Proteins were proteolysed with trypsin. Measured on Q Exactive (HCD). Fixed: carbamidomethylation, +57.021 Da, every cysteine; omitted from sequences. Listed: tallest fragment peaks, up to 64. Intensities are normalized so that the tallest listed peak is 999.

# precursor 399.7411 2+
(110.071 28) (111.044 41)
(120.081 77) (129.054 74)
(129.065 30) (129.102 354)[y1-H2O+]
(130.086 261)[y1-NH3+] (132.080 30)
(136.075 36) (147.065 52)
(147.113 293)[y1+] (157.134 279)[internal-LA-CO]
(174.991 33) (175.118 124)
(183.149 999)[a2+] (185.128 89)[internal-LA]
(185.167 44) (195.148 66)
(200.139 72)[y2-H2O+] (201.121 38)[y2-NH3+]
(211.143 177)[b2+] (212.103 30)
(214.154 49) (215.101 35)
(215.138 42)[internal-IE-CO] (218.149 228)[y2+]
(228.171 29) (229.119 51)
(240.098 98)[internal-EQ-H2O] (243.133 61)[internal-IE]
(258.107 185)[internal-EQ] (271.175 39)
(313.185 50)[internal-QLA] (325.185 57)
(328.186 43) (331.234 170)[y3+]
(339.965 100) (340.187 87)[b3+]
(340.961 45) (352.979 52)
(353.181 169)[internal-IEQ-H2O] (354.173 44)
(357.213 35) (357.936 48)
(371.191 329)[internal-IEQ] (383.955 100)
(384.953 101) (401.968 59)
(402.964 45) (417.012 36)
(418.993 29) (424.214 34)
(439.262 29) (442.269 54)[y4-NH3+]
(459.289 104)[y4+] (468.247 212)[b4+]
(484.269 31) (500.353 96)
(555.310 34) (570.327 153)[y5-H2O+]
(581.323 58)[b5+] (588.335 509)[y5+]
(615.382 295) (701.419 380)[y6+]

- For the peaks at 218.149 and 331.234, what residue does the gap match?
  Between the peaks lies a gap of 113.085, matching leucine or isoleucine (L/I), for which the residue mass is 113.084.

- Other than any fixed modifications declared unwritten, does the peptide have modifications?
  No, there is none to report.

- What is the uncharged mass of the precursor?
  Evaluating 2 × (m/z − 1.00728) gives 797.468 Da.

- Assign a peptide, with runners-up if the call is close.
  PIEQLAK (prob. 99%)

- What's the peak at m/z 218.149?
  Assignment for m/z 218.149: y2+, i.e. the last 2 residues (AK), charge 1+.

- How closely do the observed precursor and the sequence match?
  Referenced to the computed m/z of 399.7396, the error is +3.7 ppm.

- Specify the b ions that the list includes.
  b2, b3, b4 and b5.

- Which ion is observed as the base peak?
  m/z 183.149 is a2+: the first 2 residues (PI), charge 1+, minus CO.